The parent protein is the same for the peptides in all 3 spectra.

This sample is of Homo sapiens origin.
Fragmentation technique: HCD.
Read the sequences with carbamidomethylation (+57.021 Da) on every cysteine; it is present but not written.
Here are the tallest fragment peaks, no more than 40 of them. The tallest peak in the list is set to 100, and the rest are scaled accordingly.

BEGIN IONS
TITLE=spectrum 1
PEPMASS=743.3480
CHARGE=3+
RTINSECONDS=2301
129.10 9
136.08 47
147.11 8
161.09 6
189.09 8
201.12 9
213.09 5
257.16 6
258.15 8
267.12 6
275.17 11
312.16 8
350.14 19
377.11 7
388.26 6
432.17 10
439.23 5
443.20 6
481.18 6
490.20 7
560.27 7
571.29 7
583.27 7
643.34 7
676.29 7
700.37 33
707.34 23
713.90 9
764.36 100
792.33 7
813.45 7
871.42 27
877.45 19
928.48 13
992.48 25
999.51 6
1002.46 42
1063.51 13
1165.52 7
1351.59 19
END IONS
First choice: TSDQKPDVMYADIGGM[+15.9949]DIQK (secure, 99%)
Labelled peaks: 147.11 = y1 +K; 275.17 = y2 +Q; 388.26 = y3 +I; 707.34 = y6 +GM[+15.9949]D; 764.36 = y7 +G; 877.45 = y8 +I; 439.23 = y8^2; 992.48 = y9 +D; 1063.51 = y10 +A; 189.09 = b2 +TS; 432.17 = b4 +DQ; 560.27 = b5 +K; 871.42 = b8 +PDV; 1002.46 = b9 +M; 1165.52 = b10 +Y; 583.27 = b10^2; 1351.59 = b12 +AD; 676.29 = b12^2; 129.10 = y1-H2O; 257.16 = y2-H2O; 258.15 = y2-NH3; 643.34 = y6-CH4SO; 700.37 = y7-CH4SO; 813.45 = y8-CH4SO; 928.48 = y9-CH4SO; 999.51 = y10-CH4SO; 161.09 = a2; 213.09 = int. PD; 312.16 = int. PDV; 350.14 = int. YAD; 377.11 = int. GGM[+15.9949]D; 443.20 = int. PDVM; 481.18 = int. MYAD; 136.08 = imm(Y)

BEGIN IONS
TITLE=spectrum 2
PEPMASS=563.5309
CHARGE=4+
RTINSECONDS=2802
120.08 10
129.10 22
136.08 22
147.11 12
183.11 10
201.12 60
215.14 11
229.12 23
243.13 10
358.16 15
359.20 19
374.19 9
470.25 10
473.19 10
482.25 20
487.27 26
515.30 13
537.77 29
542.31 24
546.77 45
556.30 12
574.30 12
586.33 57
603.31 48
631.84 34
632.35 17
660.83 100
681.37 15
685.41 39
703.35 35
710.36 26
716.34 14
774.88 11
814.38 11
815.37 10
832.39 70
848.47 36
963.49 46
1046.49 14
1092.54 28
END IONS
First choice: KMNLSEEVDLEDYVARPDK (secure, 99%)
Labelled peaks: 147.11 = y1 +K; 359.20 = y3 +PD; 515.30 = y4 +R; 586.33 = y5 +A; 685.41 = y6 +V; 848.47 = y7 +Y; 963.49 = y8 +D; 482.25 = y8^2; 1092.54 = y9 +E; 546.77 = y9^2; 603.31 = y10^2 +L; 660.83 = y11^2 +D; 710.36 = y12^2 +V; 774.88 = y13^2 +E; 374.19 = b3 +KMN; 487.27 = b4 +L; 574.30 = b5 +S; 703.35 = b6 +E; 832.39 = b7 +E; 1046.49 = b9 +VD; 129.10 = y1-H2O; 537.77 = y9-H2O^2; 470.25 = b4-NH3; 556.30 = b5-H2O; 814.38 = b7-H2O; 815.37 = b7-NH3; 183.11 = int. LS-H2O; 201.12 = int. LS; 215.14 = int. LE-CO; 229.12 = int. EV; 243.13 = int. LE; 358.16 = int. EEV; 473.19 = int. EEVD; 136.08 = imm(Y)

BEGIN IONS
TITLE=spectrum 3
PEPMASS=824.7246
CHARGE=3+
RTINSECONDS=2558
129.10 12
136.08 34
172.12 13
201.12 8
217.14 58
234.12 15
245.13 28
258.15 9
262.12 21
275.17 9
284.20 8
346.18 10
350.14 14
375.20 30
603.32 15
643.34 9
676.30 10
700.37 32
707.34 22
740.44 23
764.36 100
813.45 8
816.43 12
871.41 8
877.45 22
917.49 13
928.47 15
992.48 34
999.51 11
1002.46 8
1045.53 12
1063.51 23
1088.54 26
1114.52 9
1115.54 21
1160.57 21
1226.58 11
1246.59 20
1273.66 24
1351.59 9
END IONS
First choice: MLTSDQKPDVMYADIGGM[+15.9949]DIQK (secure, 99%)
Labelled peaks: 275.17 = y2 +QK; 707.34 = y6; 764.36 = y7 +G; 877.45 = y8 +I; 992.48 = y9 +D; 1063.51 = y10 +A; 1226.58 = y11 +Y; 1114.52 = y20^2; 245.13 = b2 +ML; 346.18 = b3 +T; 676.30 = b6 +SDQ; 1115.54 = b10; 1246.59 = b11 +M; 129.10 = y1-H2O; 258.15 = y2-NH3; 643.34 = y6-CH4SO; 700.37 = y7-CH4SO; 813.45 = y8-CH4SO; 928.47 = y9-CH4SO; 999.51 = y10-CH4SO; 217.14 = a2; 350.14 = int. YAD; 136.08 = imm(Y)

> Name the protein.
26S proteasome regulatory subunit 6B (PSMC4, P43686).

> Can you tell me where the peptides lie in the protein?
MLTSDQKPDVMYADIGGMDIQK (153-174), TSDQKPDVMYADIGGMDIQK (155-174), KMNLSEEVDLEDYVARPDK (351-369).

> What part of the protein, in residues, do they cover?
Coverage 10% (41/418 residues).